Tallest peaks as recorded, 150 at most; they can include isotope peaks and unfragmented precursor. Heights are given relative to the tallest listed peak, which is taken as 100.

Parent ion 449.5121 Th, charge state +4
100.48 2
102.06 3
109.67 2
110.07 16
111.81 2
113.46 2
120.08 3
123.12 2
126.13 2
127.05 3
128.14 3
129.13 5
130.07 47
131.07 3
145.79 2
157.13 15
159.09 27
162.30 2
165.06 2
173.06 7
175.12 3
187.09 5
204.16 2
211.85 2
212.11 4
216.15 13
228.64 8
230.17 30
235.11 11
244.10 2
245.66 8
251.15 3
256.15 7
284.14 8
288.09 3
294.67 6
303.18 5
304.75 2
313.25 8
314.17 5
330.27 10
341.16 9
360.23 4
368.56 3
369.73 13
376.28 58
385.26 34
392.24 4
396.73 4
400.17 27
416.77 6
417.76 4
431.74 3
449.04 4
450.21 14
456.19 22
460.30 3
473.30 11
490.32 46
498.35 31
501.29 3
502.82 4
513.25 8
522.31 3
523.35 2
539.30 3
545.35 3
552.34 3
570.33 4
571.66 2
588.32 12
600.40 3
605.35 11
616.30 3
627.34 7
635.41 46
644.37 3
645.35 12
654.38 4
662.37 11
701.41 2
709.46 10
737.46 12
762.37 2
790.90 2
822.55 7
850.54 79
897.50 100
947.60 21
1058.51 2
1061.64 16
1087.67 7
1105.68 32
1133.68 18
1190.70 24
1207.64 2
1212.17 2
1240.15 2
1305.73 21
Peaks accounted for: 102.06 [a1], 110.07 [Imm-H], 126.13 [reporter ion], 128.14 [reporter ion], 129.13 [reporter ion], 159.09 [Imm-W], 173.06 [internal GD], 230.17 [intact tag], 245.66 [y2^2], 251.15 [internal LH], 256.15 [internal PW-28], 284.14 [internal PW], 294.67 [y3-17^2], 303.18 [y3^2], 341.16 [internal PWG], 360.23 [b4-18^2], 376.28 [y1], 416.77 [b5-18^2], 456.19 [internal PWGD], 473.30 [y2-17], 490.32 [y2], 588.32 [y3-17], 600.40 [b3], 605.35 [y3], 644.37 [y4-18], 645.35 [y4-17], 662.37 [y4], 709.46 [a4], 737.46 [b4], 822.55 [a5], 850.54 [b5], 947.60 [b6], 1105.68 [a7], 1133.68 [b7], 1190.70 [b8], 1305.73 [b9]
Plausible peptides:
1. EK(tmt)LHIPWGDNK(tmt) [secure]
Precursor error: -0.1 ppm
Share of listed intensity explained: 51%
Source protein: Guanine nucleotide-binding protein subunit alpha-13 (Gna13, P27601)
Taxon: Mus musculus
Precursor neutral mass: 1794.019 Da

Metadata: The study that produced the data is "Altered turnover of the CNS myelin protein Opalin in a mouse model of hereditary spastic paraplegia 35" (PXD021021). The sample originates from Mus musculus. Conditions of this sample: material: brain myelin; mixed conditions: wild type and FA2H knockout at 6, 13 and 17 months. The digestion used trypsin. Which instrument? LTQ Orbitrap Velos. Fragment peaks have been charge-reduced to 1+ wherever their charge could be determined.